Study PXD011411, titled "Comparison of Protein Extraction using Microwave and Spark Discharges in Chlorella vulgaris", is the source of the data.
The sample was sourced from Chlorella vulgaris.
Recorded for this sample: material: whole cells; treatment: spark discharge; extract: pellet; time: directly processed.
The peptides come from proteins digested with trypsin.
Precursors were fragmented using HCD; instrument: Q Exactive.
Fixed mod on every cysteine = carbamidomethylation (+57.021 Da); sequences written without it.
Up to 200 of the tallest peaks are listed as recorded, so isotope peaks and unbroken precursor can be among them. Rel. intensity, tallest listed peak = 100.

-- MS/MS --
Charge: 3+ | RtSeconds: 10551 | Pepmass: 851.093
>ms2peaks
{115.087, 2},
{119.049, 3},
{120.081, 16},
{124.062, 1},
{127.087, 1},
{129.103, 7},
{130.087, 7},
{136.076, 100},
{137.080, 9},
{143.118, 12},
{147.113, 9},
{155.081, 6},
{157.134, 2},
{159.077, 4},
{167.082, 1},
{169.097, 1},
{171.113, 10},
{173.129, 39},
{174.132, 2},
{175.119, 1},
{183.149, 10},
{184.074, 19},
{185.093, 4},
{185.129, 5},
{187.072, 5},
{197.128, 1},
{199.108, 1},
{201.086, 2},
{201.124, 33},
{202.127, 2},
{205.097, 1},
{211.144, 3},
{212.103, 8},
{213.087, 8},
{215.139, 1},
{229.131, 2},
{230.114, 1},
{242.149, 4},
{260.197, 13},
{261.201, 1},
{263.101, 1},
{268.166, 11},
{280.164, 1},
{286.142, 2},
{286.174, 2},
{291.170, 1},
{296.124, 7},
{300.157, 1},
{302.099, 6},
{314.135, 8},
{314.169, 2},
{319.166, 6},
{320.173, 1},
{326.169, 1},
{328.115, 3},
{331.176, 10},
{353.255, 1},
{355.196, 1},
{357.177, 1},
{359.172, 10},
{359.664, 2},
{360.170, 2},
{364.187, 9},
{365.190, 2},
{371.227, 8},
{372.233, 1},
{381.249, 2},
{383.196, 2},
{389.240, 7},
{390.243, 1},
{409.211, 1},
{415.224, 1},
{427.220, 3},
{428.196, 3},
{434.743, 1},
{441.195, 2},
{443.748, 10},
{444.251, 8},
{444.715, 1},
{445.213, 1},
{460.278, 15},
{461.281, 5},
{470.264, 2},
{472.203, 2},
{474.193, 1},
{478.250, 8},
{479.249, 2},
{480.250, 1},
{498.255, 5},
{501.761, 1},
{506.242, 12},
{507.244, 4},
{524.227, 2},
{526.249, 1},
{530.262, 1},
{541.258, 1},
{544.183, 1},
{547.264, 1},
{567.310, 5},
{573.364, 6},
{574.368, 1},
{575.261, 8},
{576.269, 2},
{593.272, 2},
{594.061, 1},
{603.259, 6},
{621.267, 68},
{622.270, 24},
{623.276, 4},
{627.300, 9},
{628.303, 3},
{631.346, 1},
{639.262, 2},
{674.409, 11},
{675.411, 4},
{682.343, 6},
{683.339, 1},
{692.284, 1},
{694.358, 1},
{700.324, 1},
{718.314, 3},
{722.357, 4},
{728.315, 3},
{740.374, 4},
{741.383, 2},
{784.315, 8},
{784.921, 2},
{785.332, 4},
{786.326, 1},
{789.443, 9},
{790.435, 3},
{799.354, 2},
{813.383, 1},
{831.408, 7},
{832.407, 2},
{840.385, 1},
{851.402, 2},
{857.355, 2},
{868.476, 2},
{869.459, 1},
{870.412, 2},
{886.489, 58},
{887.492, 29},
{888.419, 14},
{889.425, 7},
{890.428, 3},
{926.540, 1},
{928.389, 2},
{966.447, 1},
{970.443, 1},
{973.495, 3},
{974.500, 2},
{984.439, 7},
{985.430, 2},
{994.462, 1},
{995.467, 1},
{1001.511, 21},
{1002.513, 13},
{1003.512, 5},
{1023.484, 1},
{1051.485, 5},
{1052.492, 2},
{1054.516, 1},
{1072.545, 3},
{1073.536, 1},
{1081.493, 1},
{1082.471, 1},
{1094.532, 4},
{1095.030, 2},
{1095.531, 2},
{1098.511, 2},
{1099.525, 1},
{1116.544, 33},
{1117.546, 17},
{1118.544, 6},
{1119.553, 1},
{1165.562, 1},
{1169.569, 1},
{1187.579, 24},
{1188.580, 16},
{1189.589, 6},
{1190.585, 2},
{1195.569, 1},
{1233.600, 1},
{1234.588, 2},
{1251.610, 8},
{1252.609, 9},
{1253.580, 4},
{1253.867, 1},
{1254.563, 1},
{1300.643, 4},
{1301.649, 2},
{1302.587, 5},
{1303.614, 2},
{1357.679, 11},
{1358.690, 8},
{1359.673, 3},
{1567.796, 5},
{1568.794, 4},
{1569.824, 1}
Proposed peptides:
#1 SLYPGGFFDPLGLADDPDTLAELK | confident
PTMs: none; Molecular formula: C118H175N25O38; Calculated monoisotopic mass: 2550.2530 Da; Intensity explained: 77%; Cleavages seen: 18 of 23; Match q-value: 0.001; Protein: Chlorophyll a-b binding protein, chloroplastic (D9Q98_002614, A0A9D4YZI8); Location: 174-197; Organism: Chlorella vulgaris; Termini: one end was not made by the enzyme
Peak assignments: {"136.076": "imm. Y", "621.267": "int(PGGFFD)", "886.489": "y8", "173.129": "a2", "201.124": "b2", "1116.544": "y10", "887.492": "y8 M+1", "622.270": "int(PGGFFD) M+1", "1187.579": "y11", "1001.511": "y9", "1117.546": "y10 M+1", "120.081": "imm. F", "1188.580": "y11 M+1", "460.278": "y4", "1002.513": "y9 M+1", "260.197": "y2", "143.118": "int(LG-CO)", "506.242": "int(PGGFF)", "674.409": "y6", "1357.679": "y13", "268.166": "int(PLG)", "443.748": "y8++", "183.149": "int(PL-CO)", "171.113": "int(LG)", "359.172": "int(PGGF)", "147.113": "y1", "137.080": "imm. Y M+1", "1252.609": "b12 M+1", "627.300": "int(PDTLAE)", "789.443": "y7", "364.187": "b3", "1251.610": "b12", "212.103": "int(PGG)", "444.251": "y8++ M+1", "213.087": "int(DP)", "314.135": "int(PDT)", "1358.690": "y13 M+1", "371.227": "y3-H2O", "129.103": "y1-H2O", "296.124": "int(PDT-H2O)", "984.439": "b9", "130.087": "y1-NH3", "389.240": "y3", "1189.589": "y11 M+2", "573.364": "y5", "155.081": "int(PG)", "302.099": "int(ADD)", "1118.544": "y10 M+2", "461.281": "y4 M+1", "1003.512": "y9 M+2", "498.255": "int(PDTLA)", "185.129": "int(LA)", "187.072": "int(AD)", "185.093": "int(DP-CO)", "675.411": "y6 M+1", "623.276": "int(PGGFFD) M+2", "242.149": "int(GLA)", "722.357": "b7", "159.077": "int(AD-CO)", "507.244": "int(PGGFF) M+1", "1094.532": "y21++", "211.144": "int(PL)", "328.115": "int(DDP)", "427.220": "int(PDTL)", "628.303": "int(PDTLAE) M+1", "174.132": "a2 M+1", "157.134": "int(LA-CO)", "383.196": "int(DPLG)", "202.127": "b2 M+1", "365.190": "b3 M+1", "868.476": "y8-H2O", "1095.531": "y21++ M+2", "201.086": "int(AE)", "286.174": "int(TLA)", "381.249": "int(PLGL)", "1095.030": "y21++ M+1", "314.169": "int(LAE)", "1190.585": "y11 M+3", "261.201": "y2 M+1", "357.177": "int(GLAD)", "390.243": "y3 M+1", "1169.569": "y11-H2O", "127.087": "int(PG-CO)", "326.169": "int(DPL)", "372.233": "y3-H2O M+1", "434.743": "y8-H2O++", "300.157": "int(LAD)", "1233.600": "b12-H2O", "574.368": "y5 M+1", "869.459": "y8-NH3", "263.101": "int(FD)", "1119.553": "y10 M+3", "966.447": "b9-H2O", "197.128": "int(TL-H2O)", "215.139": "int(TL)", "1081.493": "b10", "694.358": "a7", "205.097": "int(GF)"}